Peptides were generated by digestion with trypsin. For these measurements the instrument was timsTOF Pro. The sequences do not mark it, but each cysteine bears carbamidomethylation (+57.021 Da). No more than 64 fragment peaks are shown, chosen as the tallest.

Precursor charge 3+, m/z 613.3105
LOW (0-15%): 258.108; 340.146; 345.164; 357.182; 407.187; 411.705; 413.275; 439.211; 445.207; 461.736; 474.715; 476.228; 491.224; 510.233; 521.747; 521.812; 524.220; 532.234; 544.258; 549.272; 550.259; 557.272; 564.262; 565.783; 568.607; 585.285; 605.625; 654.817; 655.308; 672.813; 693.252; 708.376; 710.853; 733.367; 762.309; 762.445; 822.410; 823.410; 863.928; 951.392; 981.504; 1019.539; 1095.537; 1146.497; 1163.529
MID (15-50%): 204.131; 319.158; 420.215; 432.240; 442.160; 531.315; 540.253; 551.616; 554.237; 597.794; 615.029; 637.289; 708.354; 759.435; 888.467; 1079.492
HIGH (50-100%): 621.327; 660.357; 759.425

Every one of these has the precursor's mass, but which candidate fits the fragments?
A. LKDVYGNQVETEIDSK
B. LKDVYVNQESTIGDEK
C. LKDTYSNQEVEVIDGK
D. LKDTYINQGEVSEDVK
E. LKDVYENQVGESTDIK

Answer: C
b and y ions matched to peaks: 0 for A, 0 for B, 14 for C, 1 for D and 0 for E.

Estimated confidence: 99%
Fragment assignments:
204.131 y2
258.108 internal QE
319.158 y3
411.705 b7^2
432.240 y4
531.315 y5
540.253 b9^2
557.272 y10-NH3^2
565.783 y10^2
621.327 b5
660.357 y6
708.354 b6
759.425 y7
822.410 b7
823.410 b7 iso1
888.467 y8
1079.492 b9